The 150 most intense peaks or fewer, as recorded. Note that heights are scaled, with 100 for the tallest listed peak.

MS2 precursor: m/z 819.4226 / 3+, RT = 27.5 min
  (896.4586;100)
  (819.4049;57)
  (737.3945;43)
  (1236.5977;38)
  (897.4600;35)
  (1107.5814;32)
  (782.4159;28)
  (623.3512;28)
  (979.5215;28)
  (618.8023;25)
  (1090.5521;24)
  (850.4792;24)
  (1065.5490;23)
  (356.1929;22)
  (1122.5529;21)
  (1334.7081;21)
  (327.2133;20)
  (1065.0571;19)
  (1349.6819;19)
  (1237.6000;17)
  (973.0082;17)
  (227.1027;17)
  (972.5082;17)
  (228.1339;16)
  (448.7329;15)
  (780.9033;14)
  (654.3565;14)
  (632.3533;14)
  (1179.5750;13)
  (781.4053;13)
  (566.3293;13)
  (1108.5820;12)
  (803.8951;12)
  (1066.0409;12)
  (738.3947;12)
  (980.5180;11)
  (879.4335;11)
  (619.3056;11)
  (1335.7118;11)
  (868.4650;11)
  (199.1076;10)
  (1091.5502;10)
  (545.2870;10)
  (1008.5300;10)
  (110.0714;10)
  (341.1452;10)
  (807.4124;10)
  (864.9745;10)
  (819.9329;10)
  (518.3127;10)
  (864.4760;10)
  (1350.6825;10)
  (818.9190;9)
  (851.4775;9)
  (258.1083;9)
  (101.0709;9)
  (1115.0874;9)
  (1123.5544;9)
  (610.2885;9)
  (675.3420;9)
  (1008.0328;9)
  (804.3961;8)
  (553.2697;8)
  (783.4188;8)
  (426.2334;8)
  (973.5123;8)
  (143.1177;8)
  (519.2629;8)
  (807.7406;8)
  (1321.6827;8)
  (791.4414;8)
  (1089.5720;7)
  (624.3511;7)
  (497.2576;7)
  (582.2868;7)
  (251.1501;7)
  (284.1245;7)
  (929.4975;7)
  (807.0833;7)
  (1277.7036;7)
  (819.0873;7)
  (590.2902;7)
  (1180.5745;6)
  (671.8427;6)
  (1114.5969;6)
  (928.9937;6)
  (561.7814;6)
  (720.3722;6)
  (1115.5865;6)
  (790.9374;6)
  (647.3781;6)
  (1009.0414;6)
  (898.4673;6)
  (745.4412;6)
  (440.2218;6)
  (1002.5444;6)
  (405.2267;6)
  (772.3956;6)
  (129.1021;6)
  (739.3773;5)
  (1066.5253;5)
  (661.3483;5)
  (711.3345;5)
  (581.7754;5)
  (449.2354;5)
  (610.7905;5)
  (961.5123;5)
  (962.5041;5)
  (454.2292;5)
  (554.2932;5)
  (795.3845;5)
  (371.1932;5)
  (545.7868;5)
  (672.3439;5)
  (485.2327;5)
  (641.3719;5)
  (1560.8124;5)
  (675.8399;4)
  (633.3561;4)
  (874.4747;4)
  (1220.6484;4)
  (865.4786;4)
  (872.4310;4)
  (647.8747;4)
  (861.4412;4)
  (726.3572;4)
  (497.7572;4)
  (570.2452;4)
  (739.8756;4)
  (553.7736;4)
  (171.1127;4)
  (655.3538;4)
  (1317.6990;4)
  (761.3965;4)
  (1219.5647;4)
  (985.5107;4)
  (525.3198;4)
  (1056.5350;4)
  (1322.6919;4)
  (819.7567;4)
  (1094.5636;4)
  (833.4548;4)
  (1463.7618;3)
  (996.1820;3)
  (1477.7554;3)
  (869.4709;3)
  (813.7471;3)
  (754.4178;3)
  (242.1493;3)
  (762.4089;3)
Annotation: immonium Q = 101.0709, immonium H = 110.0714, a2 = 143.1177, b2 = 171.1127, PT internal = 199.1076, PE internal = 227.1027, IN internal = 228.1339, IQ internal = 242.1493, IH internal = 251.1501, EQ internal = 258.1083, PEG internal = 284.1245, b3 = 327.2133, NPE internal = 341.1452, y3 = 356.1929, IQE internal = 371.1932, GPIH internal = 405.2267, b8-NH3²⁺ = 440.2218, b8²⁺ = 448.7329, b8²⁺ 13C = 449.2354, PEGGI internal = 454.2292, QEIN internal = 485.2327, b9²⁺ = 497.2576, b9²⁺ 13C = 497.7572, b5 = 525.3198, y10-H2O²⁺ = 545.2870, y10-H2O²⁺ 13C = 545.7868, b10-NH3²⁺ = 553.2697, b10-NH3²⁺ 13C = 553.7736, y10²⁺ = 554.2932, b10²⁺ = 561.7814, y5 = 566.3293, b11-NH3²⁺ = 581.7754, PEGGIQ internal = 582.2868, b11²⁺ = 590.2902, b12-NH3²⁺ = 610.2885, b12-NH3²⁺ 13C = 610.7905, b12²⁺ = 618.8023, b12²⁺ 13C = 619.3056, y6 = 623.3512, y6 13C = 624.3511, b6 = 654.3565, b6 13C = 655.3538, b13²⁺ = 675.3420, b13²⁺ 13C = 675.8399, y7-NH3 = 720.3722, y7 = 737.3945, y7 13C = 738.3947, b14²⁺ = 739.3773, b14²⁺ 13C = 739.8756, a7 = 754.4178, y15-NH3²⁺ = 772.3956, y15²⁺ = 780.9033, y15²⁺ 13C = 781.4053, b7 = 782.4159, b7 13C = 783.4188, b15-NH3²⁺ = 795.3845, b15²⁺ = 803.8951, b15²⁺ 13C = 804.3961, precursor-NH3³⁺ = 813.7471, y8-NH3 = 833.4548, y8 = 850.4792, y8 13C = 851.4775, a8 = 868.4650, a8 13C = 869.4709, b8-NH3 = 879.4335, b8 = 896.4586, b8 13C = 897.4600, b8 13C2 = 898.4673, y9-H2O = 961.5123, y9 = 979.5215, y9 13C = 980.5180, y10-H2O = 1089.5720, y10-NH3 = 1090.5521, y10-NH3 13C = 1091.5502, a10 = 1094.5636, y10 = 1107.5814, y10 13C = 1108.5820, b10 = 1122.5529, b10 13C = 1123.5544, b11 = 1179.5750, b11 13C = 1180.5745, b12-NH3 = 1219.5647, b12 = 1236.5977, b12 13C = 1237.6000, a13 = 1321.6827, a13 13C = 1322.6919, y13 = 1334.7081, y13 13C = 1335.7118, b13 = 1349.6819, b13 13C = 1350.6825, y14 = 1463.7618, y15 = 1560.8124
Candidate: AVRPTEQNPEGGIQEINGPIHIS, 99%
Elemental formula: C105H170N32O36
Calculated mass: 2455.2455 Da
Intensity explained: 70%
Observed mass: 2455.246 Da
Peptide ends: one end was not made by the enzyme

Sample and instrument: The sample originates from Akkermansia muciniphila ATCC BAA-835. Experimental condition: strain: MucT (ATCC BAA-835); material: cells; medium: basal medium; treatment: vehicle control; time: 12 h. The digesting enzyme was trypsin. Instrument: Orbitrap Exploris 480 (fragmentation by HCD).